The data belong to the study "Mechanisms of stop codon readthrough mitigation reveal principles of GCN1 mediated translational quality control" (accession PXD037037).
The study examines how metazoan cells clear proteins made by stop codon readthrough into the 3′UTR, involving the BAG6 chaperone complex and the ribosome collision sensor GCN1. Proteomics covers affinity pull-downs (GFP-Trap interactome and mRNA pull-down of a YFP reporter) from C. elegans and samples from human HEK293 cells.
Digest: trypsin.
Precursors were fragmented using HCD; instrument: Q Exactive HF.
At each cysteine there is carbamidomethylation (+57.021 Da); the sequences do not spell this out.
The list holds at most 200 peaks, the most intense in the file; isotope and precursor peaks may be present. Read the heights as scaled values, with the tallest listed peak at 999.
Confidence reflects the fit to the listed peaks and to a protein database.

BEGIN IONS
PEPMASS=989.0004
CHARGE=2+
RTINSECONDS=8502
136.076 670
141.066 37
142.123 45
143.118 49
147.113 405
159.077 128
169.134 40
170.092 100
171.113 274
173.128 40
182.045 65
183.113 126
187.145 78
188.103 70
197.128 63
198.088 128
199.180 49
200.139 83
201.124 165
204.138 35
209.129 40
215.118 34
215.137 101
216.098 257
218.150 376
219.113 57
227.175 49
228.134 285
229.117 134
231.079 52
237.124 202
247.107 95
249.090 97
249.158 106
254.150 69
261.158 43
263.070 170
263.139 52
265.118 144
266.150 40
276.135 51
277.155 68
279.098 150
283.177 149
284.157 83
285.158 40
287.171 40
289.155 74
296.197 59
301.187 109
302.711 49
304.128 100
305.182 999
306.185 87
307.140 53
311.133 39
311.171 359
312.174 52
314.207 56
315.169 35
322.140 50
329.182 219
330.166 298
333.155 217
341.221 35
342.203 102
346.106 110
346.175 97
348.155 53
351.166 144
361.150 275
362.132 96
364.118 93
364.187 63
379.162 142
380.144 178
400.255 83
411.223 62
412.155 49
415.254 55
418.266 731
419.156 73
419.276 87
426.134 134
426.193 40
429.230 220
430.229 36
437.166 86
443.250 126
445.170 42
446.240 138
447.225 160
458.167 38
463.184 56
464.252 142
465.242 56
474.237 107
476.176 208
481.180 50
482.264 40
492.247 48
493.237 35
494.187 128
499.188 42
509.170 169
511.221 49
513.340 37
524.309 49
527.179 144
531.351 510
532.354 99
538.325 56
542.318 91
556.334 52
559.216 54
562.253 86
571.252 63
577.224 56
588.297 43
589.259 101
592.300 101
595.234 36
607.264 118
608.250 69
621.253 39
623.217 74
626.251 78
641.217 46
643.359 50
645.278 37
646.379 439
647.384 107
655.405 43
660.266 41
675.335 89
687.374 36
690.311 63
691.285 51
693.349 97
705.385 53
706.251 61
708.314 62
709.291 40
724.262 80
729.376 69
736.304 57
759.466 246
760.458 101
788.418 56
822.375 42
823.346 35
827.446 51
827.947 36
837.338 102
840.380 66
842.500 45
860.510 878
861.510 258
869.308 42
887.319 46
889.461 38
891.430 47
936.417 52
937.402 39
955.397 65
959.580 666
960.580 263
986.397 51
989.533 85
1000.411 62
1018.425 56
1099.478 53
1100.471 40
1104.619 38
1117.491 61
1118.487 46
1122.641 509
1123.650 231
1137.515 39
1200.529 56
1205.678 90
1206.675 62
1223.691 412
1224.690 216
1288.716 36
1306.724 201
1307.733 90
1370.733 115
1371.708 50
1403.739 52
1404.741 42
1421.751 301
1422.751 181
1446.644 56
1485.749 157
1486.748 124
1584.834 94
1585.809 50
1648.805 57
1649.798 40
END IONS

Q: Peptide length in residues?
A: The peptide has 18 residues.

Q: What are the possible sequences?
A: IGGTYDM[+15.9949]TYVTLDILSAK [secure, 99%]

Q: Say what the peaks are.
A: {"147.113": "y1 +K", "218.150": "y2 +A", "305.182": "y3 +S", "418.266": "y4 +L", "531.351": "y5 +I", "646.379": "y6 +D", "759.466": "y7 +L", "860.510": "y8 +T", "959.580": "y9 +V", "1122.641": "y10 +Y", "1223.691": "y11 +T", "1370.733": "y12 +M[+15.9949]", "1485.749": "y13 +D", "1648.805": "y14 +Y", "171.113": "b2 +IG", "228.134": "b3 +G", "329.182": "b4 +T", "492.247": "b5 +Y", "1018.425": "b9", "1117.491": "b10 +V", "1446.644": "b13 +TLD", "201.124": "y2-NH3", "287.171": "y3-H2O", "400.255": "y4-H2O", "513.340": "y5-H2O", "842.500": "y8-H2O", "1205.678": "y11-H2O", "1306.724": "y12-CH4SO", "1421.751": "y13-CH4SO", "311.171": "b4-H2O", "474.237": "b5-H2O", "589.259": "b6-H2O", "690.311": "b7-CH4SO", "736.304": "b7-H2O", "837.338": "b8-H2O", "1000.411": "b9-H2O", "1099.478": "b10-H2O", "1200.529": "b11-H2O", "143.118": "a2", "200.139": "a3", "301.187": "a4", "464.252": "a5", "141.066": "internal GT-H2O", "159.077": "internal GT", "187.145": "internal TL-CO", "197.128": "internal TL-H2O", "198.088": "internal GGT-H2O", "199.180": "internal IL-CO", "215.137": "internal TL", "216.098": "internal GGT", "227.175": "internal IL", "229.117": "internal LD", "231.079": "internal M[+15.9949]T-H2O", "237.124": "internal TY-CO", "247.107": "internal TY-H2O", "249.090": "internal M[+15.9949]T", "263.070": "internal DM[+15.9949]", "263.139": "internal YV", "265.118": "internal TY", "279.098": "internal YD", "296.197": "internal VTL-H2O", "304.128": "internal GTY-H2O", "314.207": "internal VTL", "322.140": "internal GTY", "330.166": "internal TLD", "342.203": "internal LDI", "346.106": "internal DM[+15.9949]T-H2O", "346.175": "internal TYV-H2O", "362.132": "internal TYD-H2O", "364.118": "internal DM[+15.9949]T", "364.187": "internal TYV", "379.162": "internal GGTY", "380.144": "internal TYD", "412.155": "internal M[+15.9949]TY", "426.134": "internal YDM[+15.9949]", "437.166": "internal GTYD", "443.250": "internal TLDI", "511.221": "internal M[+15.9949]TYV", "527.179": "internal TYDM[+15.9949]", "136.076": "imm(Y)", "306.185": "y3 iso1", "312.174": "b4-H2O iso1", "532.354": "y5 iso1", "647.384": "y6 iso1", "861.510": "y8 iso1", "960.580": "y9 iso1", "1118.487": "b10 iso1", "1123.650": "y10 iso1", "1206.675": "y11-H2O iso1", "1224.690": "y11 iso1", "1307.733": "y12-CH4SO iso1", "1422.751": "y13-CH4SO iso1", "1486.748": "y13 iso1", "1649.798": "y14 iso1"}

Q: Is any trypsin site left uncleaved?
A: No site was missed.

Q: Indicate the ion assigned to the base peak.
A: What appears at m/z 305.182 is y3, namely the last 3 residues (SAK), charge 1+.

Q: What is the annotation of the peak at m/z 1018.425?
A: The peak at m/z 1018.425 is b9: the first 9 residues (IGGTYDMTY), charge 1+.

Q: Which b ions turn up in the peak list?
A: b2, b3, b4, b5, b9, b10 and b13.